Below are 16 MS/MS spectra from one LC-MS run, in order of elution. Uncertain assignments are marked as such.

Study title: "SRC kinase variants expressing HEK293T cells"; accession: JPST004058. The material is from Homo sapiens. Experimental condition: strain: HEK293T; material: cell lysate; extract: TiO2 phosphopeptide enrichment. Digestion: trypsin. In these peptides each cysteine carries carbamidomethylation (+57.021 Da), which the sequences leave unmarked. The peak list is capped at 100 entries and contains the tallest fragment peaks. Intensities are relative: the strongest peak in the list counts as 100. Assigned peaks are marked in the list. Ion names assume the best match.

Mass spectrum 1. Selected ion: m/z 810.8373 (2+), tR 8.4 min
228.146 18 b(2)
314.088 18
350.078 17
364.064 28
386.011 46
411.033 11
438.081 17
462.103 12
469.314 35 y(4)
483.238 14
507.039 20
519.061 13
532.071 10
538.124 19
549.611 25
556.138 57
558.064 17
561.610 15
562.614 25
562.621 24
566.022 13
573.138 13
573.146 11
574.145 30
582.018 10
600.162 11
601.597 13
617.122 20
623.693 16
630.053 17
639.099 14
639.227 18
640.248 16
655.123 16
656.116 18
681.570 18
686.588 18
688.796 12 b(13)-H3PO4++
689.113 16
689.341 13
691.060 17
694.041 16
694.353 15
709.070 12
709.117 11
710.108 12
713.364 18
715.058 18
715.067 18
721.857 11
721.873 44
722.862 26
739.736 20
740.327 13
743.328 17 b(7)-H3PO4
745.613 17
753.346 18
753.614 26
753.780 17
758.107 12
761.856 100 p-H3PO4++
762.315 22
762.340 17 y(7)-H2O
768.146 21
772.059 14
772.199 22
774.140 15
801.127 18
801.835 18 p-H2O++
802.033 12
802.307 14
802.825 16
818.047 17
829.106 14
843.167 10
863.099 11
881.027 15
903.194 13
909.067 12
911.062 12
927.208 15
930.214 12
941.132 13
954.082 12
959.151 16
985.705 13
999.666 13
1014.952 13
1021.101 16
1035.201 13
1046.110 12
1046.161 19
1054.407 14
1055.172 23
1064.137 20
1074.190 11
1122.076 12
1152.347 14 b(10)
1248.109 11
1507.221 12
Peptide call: RASEDT[Phospho]TSGS[Phospho]PPKK 20%; RASEDTTS[Phospho]GS[Phospho]PPKK 20%; RASEDTT[Phospho]SGS[Phospho]PPKK 15%; RASEDT[Phospho]TS[Phospho]GSPPKK 10%

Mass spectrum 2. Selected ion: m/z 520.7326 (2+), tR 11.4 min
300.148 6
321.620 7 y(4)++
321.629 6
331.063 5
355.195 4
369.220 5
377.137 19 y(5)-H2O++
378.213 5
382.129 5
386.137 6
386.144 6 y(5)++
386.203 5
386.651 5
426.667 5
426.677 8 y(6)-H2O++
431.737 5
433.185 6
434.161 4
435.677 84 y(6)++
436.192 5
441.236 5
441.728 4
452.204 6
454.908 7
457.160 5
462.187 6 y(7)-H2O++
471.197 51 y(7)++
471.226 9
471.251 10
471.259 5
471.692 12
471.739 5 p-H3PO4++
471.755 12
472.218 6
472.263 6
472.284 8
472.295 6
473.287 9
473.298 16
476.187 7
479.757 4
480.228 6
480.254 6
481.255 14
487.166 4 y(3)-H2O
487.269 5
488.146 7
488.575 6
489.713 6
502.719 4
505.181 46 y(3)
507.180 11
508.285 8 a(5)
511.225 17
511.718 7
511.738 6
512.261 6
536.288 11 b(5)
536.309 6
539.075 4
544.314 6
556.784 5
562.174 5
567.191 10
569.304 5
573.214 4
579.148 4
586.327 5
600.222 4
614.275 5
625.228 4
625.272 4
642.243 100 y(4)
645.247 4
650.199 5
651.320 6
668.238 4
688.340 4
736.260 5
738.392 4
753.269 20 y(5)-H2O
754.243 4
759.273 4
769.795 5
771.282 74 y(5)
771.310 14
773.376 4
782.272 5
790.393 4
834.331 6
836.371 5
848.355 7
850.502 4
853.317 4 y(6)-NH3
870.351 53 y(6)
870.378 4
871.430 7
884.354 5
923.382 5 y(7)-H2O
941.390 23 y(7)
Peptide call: VAVEHSY[Phospho]R 95%
Bond coverage: 5 of 7

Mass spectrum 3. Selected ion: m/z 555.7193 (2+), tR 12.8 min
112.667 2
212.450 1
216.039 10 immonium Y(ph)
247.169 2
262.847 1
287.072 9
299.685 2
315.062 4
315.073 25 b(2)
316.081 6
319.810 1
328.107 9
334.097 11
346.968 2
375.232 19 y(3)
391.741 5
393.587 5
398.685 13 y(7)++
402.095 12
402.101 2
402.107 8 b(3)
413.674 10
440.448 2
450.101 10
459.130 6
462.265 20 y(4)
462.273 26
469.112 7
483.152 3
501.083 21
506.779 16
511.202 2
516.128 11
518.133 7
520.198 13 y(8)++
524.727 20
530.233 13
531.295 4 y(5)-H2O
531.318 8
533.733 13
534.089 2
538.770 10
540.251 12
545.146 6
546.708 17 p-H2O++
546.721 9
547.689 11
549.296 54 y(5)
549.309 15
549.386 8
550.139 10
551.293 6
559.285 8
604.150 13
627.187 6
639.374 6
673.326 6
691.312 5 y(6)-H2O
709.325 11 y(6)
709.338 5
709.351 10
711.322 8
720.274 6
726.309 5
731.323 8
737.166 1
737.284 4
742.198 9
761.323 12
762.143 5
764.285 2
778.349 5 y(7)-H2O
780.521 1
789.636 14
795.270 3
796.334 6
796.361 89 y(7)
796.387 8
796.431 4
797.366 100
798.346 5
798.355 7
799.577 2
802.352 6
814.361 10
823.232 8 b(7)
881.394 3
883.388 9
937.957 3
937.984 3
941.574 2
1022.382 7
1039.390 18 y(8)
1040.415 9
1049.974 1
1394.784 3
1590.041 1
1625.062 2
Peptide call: AY[Phospho]SCSSSLR 99%
Bond coverage: 7 of 8

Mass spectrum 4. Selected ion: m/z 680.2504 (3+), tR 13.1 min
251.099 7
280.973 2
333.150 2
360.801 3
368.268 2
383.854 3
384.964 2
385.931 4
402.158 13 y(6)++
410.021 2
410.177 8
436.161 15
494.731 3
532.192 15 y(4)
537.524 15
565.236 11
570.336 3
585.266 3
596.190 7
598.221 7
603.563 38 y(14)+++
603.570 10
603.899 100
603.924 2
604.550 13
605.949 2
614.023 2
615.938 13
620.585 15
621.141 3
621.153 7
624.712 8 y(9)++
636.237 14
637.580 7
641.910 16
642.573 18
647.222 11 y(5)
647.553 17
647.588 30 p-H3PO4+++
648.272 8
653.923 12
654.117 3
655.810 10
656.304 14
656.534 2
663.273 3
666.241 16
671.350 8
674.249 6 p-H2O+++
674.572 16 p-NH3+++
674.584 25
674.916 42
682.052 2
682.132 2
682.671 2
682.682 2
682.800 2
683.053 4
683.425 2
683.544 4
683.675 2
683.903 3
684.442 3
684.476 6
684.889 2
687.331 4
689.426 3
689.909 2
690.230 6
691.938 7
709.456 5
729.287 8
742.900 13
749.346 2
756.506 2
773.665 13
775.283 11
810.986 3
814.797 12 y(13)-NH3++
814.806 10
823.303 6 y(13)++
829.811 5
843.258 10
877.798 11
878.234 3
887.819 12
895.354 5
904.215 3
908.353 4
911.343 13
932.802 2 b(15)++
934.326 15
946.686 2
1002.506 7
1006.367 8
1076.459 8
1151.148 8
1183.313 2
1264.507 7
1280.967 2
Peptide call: DDYPSRGY[Phospho]SDRDGY[Phospho]GR 75%; DDYPSRGYS[Phospho]DRDGY[Phospho]GR 10%

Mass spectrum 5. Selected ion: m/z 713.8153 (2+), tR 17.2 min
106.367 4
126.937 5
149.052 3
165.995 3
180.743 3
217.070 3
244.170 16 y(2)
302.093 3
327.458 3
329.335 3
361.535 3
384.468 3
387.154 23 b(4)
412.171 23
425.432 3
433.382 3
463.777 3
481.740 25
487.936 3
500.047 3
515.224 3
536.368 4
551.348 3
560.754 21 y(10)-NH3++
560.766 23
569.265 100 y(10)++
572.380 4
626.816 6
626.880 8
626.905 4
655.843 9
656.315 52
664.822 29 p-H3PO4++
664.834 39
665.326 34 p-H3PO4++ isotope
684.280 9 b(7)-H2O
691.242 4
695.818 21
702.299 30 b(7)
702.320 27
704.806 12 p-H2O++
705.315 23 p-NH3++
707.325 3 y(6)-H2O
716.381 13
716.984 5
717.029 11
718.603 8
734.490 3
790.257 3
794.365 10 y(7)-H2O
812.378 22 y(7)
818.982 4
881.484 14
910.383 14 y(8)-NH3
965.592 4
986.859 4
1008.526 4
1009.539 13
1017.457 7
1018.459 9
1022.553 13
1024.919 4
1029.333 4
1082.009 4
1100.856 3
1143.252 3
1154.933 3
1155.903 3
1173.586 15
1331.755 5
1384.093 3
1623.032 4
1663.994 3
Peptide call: SSDPLDSGTRS[Phospho]PK 75%; SSDPLDS[Phospho]GTRSPK 5%; SSDPLDSGT[Phospho]RSPK 5%

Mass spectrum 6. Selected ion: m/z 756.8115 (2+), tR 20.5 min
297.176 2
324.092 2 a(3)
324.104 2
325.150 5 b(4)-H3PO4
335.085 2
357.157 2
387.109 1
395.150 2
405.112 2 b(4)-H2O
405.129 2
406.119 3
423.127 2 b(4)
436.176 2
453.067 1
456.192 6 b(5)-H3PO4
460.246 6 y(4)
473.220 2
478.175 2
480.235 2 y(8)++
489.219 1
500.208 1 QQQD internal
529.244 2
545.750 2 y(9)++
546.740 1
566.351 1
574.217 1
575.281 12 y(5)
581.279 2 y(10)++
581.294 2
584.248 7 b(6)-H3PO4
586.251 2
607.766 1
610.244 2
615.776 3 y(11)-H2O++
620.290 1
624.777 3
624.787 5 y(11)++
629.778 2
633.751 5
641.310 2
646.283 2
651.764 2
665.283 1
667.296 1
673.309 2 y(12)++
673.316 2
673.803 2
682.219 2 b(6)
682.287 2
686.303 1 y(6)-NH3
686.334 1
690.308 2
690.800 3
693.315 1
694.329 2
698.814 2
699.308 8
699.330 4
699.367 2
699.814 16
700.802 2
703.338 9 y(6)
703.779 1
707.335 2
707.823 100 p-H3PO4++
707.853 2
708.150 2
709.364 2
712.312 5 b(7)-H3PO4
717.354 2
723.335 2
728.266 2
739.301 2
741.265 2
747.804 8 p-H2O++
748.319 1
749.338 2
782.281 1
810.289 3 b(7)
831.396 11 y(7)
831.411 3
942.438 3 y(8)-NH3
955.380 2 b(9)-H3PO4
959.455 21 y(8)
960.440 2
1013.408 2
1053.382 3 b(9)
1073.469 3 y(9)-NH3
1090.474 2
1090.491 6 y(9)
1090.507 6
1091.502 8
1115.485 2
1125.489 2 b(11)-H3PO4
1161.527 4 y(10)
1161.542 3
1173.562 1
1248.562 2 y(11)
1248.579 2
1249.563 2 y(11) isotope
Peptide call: S[Phospho]PSAMQQQDGLDR 99%
Bond coverage: 9 of 12

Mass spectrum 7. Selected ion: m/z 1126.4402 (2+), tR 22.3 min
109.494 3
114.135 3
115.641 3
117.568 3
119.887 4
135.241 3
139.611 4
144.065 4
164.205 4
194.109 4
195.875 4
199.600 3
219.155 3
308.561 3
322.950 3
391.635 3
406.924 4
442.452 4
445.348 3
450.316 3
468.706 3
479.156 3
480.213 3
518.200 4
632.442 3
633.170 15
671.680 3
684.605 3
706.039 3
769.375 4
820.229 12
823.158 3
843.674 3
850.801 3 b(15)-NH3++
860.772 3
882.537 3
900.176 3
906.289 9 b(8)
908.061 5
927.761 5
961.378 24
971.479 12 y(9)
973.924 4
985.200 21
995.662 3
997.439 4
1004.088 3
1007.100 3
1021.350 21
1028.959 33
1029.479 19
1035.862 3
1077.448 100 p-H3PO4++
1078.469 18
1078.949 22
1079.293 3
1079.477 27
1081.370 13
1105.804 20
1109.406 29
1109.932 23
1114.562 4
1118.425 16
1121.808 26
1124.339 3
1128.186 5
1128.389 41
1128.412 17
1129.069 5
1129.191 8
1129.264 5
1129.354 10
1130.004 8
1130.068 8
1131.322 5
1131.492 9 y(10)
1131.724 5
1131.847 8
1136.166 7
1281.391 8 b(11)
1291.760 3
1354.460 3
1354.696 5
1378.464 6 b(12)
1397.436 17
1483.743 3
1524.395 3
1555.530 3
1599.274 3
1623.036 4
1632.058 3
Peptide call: RASS[Phospho]AGES[Phospho]NTCPPEIGTSDR 15%; RAS[Phospho]SAGES[Phospho]NTCPPEIGTSDR 15%; RASS[Phospho]AGESNT[Phospho]CPPEIGTSDR 10%; RAS[Phospho]S[Phospho]AGESNTCPPEIGTSDR 5%

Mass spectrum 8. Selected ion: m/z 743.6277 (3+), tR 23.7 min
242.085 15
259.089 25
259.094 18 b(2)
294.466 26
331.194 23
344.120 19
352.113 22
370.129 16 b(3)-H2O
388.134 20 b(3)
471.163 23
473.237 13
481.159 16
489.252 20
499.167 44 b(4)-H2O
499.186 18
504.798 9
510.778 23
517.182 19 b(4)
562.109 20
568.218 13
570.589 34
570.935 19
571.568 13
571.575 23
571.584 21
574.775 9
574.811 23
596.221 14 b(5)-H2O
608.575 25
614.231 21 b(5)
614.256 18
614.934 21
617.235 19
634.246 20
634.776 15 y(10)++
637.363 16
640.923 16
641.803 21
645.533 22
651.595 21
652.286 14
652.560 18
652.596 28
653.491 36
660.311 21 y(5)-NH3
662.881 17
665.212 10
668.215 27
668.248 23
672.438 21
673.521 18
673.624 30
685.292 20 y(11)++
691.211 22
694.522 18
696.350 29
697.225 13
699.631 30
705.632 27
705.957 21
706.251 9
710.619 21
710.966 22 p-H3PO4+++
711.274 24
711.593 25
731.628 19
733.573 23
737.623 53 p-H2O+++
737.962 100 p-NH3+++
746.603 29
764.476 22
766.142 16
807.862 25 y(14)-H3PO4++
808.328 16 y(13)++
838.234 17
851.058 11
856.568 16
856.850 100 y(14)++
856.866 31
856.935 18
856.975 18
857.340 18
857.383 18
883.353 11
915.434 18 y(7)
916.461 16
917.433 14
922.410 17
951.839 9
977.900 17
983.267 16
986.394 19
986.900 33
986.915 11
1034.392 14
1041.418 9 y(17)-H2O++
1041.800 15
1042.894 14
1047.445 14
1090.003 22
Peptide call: EEEEPMDTSS[Phospho]VTHTEHYK 40%; EEEEPMDTS[Phospho]SVTHTEHYK 30%; EEEEPMDT[Phospho]SSVTHTEHYK 10%

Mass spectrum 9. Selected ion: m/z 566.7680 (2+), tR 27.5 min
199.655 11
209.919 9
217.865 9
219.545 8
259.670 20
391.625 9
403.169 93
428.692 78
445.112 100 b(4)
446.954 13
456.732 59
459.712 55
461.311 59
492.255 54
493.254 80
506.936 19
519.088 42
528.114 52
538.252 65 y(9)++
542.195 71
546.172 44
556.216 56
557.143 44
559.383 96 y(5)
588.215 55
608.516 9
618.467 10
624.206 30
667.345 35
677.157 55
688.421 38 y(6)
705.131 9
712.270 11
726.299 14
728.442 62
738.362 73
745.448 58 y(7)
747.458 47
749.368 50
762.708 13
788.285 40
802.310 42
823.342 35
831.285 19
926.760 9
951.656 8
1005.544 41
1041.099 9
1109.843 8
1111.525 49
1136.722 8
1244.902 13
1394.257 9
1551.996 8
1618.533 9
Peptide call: GSY[Phospho]GEVTLVK 80%; GS[Phospho]YGEVTLVK 10%

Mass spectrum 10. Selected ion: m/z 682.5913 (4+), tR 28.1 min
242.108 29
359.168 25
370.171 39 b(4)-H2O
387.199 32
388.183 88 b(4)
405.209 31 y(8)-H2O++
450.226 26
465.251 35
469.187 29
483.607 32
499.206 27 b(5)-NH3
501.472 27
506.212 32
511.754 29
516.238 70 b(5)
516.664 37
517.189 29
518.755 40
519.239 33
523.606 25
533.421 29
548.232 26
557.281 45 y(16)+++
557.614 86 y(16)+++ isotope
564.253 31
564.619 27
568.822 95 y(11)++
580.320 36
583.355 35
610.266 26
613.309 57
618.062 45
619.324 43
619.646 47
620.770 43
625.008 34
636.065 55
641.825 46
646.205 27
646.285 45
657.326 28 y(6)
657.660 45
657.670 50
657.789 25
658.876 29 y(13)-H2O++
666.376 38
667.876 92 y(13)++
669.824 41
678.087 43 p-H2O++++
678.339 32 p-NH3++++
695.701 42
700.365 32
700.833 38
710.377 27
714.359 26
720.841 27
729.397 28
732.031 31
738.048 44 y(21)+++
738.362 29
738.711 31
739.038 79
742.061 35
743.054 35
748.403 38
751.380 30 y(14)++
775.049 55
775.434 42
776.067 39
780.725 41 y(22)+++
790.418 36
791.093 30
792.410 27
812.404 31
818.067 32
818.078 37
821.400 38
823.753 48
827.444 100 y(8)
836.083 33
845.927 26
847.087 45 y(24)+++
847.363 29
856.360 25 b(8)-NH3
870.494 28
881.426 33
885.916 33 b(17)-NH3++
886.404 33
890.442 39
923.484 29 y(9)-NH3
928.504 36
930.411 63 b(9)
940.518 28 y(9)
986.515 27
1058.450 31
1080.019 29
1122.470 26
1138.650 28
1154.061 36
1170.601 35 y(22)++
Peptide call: STAQQELDGKPAS[Phospho]PTPVIVASHTANK 80%; STAQQELDGKPASPT[Phospho]PVIVASHTANK 5%

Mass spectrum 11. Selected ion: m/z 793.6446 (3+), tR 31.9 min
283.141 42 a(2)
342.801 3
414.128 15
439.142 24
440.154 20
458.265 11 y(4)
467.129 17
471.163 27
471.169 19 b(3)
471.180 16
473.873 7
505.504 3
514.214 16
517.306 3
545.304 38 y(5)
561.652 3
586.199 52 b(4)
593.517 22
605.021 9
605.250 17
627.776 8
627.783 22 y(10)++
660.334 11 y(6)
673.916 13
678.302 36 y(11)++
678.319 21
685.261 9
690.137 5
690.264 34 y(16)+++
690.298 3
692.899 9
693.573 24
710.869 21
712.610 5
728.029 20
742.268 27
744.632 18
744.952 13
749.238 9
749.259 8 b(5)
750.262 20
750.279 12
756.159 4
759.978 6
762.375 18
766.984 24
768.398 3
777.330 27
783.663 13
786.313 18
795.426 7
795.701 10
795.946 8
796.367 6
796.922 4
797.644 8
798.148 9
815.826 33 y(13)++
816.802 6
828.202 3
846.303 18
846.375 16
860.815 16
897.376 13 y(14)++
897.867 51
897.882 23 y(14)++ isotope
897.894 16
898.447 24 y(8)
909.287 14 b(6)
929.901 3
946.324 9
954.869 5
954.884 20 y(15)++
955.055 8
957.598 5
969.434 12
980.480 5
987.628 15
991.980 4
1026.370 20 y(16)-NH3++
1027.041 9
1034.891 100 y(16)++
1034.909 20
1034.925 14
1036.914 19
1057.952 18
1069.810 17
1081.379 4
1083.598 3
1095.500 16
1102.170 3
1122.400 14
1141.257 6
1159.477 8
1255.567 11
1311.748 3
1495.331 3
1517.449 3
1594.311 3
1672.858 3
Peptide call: FYCDYCDTY[Phospho]LTHDSPSVR 99%
Bond coverage: 11 of 17

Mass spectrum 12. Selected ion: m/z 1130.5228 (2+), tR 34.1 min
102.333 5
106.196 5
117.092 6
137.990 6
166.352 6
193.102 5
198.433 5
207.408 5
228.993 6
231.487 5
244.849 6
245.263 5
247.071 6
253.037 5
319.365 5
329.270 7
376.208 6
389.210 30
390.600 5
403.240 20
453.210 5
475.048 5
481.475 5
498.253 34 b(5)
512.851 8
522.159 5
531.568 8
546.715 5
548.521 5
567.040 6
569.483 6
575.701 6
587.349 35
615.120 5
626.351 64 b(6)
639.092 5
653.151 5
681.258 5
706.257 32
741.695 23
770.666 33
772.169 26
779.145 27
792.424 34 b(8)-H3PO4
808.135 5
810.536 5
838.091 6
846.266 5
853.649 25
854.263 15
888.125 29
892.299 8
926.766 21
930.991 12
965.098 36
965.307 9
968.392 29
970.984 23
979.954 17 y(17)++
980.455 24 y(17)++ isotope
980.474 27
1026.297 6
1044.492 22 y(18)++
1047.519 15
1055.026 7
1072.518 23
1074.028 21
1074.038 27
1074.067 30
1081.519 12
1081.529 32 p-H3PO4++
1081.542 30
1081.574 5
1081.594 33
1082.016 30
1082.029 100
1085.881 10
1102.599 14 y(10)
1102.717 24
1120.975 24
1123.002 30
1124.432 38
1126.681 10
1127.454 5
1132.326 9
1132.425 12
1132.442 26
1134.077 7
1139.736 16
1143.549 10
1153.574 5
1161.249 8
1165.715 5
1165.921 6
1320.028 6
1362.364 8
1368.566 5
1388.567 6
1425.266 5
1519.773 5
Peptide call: TAEPVKS[Phospho]PTS[Phospho]PTQNLFPASK 65%; TAEPVKS[Phospho]PT[Phospho]SPTQNLFPASK 15%; TAEPVKSPT[Phospho]S[Phospho]PTQNLFPASK 10%

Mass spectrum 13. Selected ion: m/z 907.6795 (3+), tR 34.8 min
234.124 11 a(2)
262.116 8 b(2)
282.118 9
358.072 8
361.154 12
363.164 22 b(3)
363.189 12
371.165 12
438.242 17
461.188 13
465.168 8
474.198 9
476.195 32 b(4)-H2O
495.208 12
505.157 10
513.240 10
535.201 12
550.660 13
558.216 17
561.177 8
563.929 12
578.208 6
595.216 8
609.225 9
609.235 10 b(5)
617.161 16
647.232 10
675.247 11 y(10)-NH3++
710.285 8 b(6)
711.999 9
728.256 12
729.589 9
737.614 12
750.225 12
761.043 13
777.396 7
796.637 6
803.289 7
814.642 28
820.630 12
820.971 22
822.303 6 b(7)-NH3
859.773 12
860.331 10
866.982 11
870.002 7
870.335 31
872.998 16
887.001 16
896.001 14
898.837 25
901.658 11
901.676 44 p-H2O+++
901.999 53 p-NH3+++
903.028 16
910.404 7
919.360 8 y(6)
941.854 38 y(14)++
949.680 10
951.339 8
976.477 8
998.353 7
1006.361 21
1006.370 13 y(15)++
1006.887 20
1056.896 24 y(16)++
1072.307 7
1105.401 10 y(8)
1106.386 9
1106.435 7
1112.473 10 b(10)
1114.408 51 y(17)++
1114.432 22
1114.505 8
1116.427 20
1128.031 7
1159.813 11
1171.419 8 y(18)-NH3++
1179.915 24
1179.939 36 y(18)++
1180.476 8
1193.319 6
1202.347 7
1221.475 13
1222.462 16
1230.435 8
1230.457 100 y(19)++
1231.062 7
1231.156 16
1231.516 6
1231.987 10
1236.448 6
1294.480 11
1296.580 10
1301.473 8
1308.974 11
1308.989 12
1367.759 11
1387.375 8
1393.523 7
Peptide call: NFTMDTESSVY[Phospho]NFEGEDY[Phospho]REK 90%
Bond coverage: 9 of 20

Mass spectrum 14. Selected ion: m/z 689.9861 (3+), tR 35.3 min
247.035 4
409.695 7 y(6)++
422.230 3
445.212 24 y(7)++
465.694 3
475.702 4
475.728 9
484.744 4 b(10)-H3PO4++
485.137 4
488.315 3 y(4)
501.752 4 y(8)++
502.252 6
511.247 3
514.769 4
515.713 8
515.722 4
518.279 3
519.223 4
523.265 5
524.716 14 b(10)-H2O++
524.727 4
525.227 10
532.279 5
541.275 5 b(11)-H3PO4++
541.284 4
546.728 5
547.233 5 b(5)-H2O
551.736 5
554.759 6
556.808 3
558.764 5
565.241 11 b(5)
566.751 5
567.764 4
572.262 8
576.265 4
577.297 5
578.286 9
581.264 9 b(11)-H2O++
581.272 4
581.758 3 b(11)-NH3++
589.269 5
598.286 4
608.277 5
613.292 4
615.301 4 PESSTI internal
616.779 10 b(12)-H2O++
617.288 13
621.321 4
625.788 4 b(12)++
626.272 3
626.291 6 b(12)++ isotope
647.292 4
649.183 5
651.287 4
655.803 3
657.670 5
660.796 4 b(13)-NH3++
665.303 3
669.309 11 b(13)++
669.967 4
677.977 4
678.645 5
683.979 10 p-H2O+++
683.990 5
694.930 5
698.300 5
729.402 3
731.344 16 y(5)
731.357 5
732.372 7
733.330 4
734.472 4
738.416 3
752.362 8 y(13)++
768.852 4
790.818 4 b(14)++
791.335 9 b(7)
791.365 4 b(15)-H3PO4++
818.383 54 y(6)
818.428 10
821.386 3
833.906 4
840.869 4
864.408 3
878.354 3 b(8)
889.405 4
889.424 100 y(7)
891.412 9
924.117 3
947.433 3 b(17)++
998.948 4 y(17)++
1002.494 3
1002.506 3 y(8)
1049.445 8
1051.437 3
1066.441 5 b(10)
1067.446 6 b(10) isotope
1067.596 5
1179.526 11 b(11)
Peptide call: AKS[Phospho]PTPESSTIASY[Phospho]VTLR 85%; AKSPT[Phospho]PESSTIASY[Phospho]VTLR 15%
Bond coverage: 10 of 17

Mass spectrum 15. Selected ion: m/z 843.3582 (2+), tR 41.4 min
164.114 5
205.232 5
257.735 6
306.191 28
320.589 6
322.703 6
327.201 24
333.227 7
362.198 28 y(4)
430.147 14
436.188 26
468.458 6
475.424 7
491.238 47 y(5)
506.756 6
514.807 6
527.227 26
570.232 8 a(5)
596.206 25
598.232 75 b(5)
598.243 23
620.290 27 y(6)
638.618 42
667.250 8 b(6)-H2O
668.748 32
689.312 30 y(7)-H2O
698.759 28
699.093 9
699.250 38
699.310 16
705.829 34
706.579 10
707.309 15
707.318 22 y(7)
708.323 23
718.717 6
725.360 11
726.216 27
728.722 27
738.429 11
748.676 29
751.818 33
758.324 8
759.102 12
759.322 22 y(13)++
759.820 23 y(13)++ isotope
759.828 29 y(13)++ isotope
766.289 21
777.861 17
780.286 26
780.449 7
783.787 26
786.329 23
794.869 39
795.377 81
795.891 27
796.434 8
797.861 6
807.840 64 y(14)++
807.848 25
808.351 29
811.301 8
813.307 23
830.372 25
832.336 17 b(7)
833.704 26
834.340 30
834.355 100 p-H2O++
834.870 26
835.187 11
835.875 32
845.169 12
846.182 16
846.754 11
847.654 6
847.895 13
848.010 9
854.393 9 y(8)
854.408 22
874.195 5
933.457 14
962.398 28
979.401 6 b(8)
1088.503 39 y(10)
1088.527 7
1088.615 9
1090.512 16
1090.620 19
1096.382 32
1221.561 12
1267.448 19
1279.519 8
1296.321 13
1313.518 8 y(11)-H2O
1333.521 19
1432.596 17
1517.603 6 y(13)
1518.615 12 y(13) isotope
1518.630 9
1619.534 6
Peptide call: APSVY[Phospho]SFFSEEGTGK 99%
Bond coverage: 8 of 14

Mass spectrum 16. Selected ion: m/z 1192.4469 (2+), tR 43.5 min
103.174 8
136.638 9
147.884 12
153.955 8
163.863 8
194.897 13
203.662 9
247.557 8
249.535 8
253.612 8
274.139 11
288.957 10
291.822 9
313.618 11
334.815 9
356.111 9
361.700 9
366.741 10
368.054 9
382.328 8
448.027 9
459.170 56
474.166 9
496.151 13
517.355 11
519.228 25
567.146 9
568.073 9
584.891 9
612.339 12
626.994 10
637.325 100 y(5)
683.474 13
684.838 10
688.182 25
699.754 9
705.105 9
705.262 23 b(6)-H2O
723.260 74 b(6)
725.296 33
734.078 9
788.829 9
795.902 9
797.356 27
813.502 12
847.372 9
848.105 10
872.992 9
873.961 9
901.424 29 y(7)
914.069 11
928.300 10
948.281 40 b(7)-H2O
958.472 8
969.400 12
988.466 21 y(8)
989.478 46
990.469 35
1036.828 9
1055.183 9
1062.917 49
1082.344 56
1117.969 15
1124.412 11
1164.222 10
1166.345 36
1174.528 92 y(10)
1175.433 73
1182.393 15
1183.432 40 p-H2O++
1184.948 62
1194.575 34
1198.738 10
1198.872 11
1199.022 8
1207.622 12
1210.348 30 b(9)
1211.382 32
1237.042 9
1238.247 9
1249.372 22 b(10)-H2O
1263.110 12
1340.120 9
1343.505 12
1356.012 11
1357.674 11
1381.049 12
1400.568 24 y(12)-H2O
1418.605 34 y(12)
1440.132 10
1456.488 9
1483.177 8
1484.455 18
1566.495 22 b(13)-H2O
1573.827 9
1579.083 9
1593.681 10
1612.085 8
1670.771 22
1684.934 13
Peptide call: EMFDAEY[Phospho]DEGESTYFDDLK 90%
Bond coverage: 6 of 18